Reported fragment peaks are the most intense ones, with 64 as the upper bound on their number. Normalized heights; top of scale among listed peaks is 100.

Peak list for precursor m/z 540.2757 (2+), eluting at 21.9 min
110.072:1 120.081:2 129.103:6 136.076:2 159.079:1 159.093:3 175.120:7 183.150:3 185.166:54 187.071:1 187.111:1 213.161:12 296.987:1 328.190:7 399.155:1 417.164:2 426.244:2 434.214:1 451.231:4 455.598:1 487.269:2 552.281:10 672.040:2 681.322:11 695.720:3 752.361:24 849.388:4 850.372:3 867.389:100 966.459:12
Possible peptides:
1. LVDAETFER, probability 0.99
PTMs: none; Elemental formula: C47H74N12O17; Precursor mass error: +6.8 ppm; Share of listed intensity explained: 87%; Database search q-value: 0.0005; From protein: Antitoxin (SAMN02745219_03488, A0A1M6MNP8); Observed mass: 1078.537 Da; Specificity: one end was not made by the enzyme; Residues whose order the peaks leave open: F7-E8
Fragment ions:
y7: 867.389
a2: 185.166
y6: 752.361
b2: 213.161
y8: 966.459
y5: 681.322
y4: 552.281
b3: 328.190
y1: 175.120
y3: 451.231
immonium F: 120.081
internal DAET: 417.164
internal DA-CO: 159.079
internal DA: 187.071

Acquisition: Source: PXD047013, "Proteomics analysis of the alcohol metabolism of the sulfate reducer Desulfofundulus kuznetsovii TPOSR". Organism: Desulfofundulus sp. TPOSR. The protein sample was treated with trypsin for digestion. Fragmentation by HCD; spectra measured on Orbitrap Exploris 480.